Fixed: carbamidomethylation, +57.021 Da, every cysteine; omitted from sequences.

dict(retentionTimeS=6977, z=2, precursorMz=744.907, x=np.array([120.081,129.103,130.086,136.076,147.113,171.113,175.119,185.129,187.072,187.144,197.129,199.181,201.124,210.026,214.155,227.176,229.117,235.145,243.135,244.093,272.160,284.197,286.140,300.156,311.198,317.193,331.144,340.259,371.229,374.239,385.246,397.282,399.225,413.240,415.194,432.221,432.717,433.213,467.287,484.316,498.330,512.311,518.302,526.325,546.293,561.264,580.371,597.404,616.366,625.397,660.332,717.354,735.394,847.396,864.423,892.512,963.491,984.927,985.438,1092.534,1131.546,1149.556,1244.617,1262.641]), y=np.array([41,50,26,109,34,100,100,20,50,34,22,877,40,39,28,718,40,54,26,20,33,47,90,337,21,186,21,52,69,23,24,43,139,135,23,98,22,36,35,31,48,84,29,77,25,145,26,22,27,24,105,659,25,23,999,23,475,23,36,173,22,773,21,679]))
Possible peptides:
1. LILGEVFGVEDAAR (0.50)
2. LIIGEVFGVEDAAR (0.50)
The sequence fits with Ile and with Leu.
Measured neutral mass: 1487.799 Da
Peak annotations under the best match: y1 = 175.119 | y3 = 317.193 | y4 = 432.221 | y5 = 561.264 | y6 = 660.332 | y7 = 717.354 | y8 = 864.423 | y8^2 = 432.717 | y9 = 963.491 | y10 = 1092.534 | y11 = 1149.556 | y12 = 1262.641 | b2 = 227.176 | b3 = 340.259 | b4 = 397.282 | b5 = 526.325 | b6 = 625.397 | y4-NH3 = 415.194 | y8-NH3 = 847.396 | y11-H2O = 1131.546 | a2 = 199.181 | a5 = 498.330 | int(LG) = 171.113 | int(GE) = 187.072 | int(EV-CO) = 201.124 | int(EV) = 229.117 | int(ILG) = 284.197 | int(GEV) = 286.140 | int(LGE) = 300.156 | int(LGEV) = 399.225 | int(ILGE) = 413.240 | immonium F = 120.081

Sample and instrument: The proteins were cleaved with trypsin. Instrument of acquisition: Q Exactive.